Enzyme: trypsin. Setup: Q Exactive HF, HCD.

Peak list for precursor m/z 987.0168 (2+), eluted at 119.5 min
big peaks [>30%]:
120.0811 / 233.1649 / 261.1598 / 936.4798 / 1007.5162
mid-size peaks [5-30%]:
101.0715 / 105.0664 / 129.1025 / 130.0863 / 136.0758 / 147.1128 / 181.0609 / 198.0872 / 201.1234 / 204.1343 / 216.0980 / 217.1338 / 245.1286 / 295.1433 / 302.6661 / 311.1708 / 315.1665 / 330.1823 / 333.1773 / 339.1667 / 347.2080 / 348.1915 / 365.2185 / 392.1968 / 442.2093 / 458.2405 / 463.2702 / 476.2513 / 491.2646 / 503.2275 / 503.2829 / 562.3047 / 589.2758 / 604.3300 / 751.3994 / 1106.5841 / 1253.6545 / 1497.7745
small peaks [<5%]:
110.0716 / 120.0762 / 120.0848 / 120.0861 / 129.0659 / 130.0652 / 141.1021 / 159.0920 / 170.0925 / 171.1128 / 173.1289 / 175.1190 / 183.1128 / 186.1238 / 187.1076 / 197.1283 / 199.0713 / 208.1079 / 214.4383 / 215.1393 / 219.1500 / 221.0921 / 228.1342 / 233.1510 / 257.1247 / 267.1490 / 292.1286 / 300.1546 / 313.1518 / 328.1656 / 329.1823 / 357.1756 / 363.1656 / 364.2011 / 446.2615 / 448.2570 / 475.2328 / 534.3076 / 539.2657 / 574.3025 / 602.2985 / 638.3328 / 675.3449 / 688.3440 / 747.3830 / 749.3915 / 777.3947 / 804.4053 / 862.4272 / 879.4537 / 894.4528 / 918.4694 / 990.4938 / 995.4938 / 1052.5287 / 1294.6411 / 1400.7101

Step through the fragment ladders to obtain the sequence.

Given a precursor m/z of 987.0168 and a charge of 2+, the neutral mass equals 1972.019 Da.

y ladder from the C-terminus, baseline water + proton = 19.018:
y1 147.1128: +128.0950 = K
y2 204.1343: +57.0215 = G
y3 333.1773: +129.0430 = E
y4 446.2615: +113.0842 = L/I
y5 503.2829: +57.0214 = G
y6 604.3300: +101.0471 = T
y7 751.3994: +147.0694 = F
y8 879.4537: +128.0543 = Q
y9 936.4798: +57.0261 = G
y10 1007.5162: +71.0364 = A
y11 1106.5841: +99.0679 = V
y12 1253.6545: +147.0704 = F
y13 1400.7101: +147.0556 = F
y14 1497.7745: +97.0644 = P
What remains between the final y ion and the whole peptide (MH+)? 475.25 = an unread stretch

b series, read from the N-terminus, beginning at a proton (1.007):
b2 261.1598: +260.1525 = a gap, perhaps F + L/I
b3 348.1915: +87.0317 = S
b4 476.2513: +128.0598 = Q

Result: {260.1525}SQPFFVAGQFTGLEGK, incomplete where a mass is shown. L = Leu or Ile.

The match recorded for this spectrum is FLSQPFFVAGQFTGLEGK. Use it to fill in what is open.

The gap of 260.1525 is FL, calculated 260.152.
The whole peptide comes to 1972.009 Da, against 1972.019 measured.

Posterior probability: 99%
Interpreted peaks:
m/z 147.1128: y1
m/z 204.1343: y2
m/z 333.1773: y3
m/z 446.2615: y4
m/z 503.2829: y5
m/z 604.3300: y6
m/z 751.3994: y7
m/z 879.4537: y8
m/z 936.4798: y9
m/z 1007.5162: y10
m/z 1106.5841: y11
m/z 1253.6545: y12
m/z 1400.7101: y13
m/z 1497.7745: y14
m/z 749.3915: y14^2+
m/z 261.1598: b2
m/z 348.1915: b3
m/z 476.2513: b4
m/z 129.1025: y1-18
m/z 130.0863: y1-17
m/z 186.1238: y2-18
m/z 187.1076: y2-17
m/z 315.1665: y3-18
m/z 862.4272: y8-17
m/z 918.4694: y9-18
m/z 990.4938: y10-17
m/z 330.1823: b3-18
m/z 458.2405: b4-18
m/z 233.1649: a2
m/z 448.2570: a4
m/z 129.0659: AG internal
m/z 171.1128: VA internal
m/z 173.1289: LS-28 internal
m/z 183.1128: LS-18 internal
m/z 198.0872: SQ-18 internal
m/z 201.1234: LS internal
m/z 216.0980: SQ internal
m/z 217.1338: PF-28 internal
m/z 228.1342: VAG internal
m/z 245.1286: PF internal
m/z 257.1247: AGQ internal
m/z 267.1490: FF-28 internal
m/z 295.1433: FF internal
m/z 300.1546: GLE internal
m/z 311.1708: LSQ-18 internal
m/z 313.1518: SQP internal
m/z 329.1823: LSQ internal
m/z 357.1756: GLEG internal
m/z 392.1968: PFF internal
m/z 491.2646: PFFV internal
m/z 562.3047: PFFVA internal
m/z 101.0715: Imm-Q
m/z 120.0811: Imm-F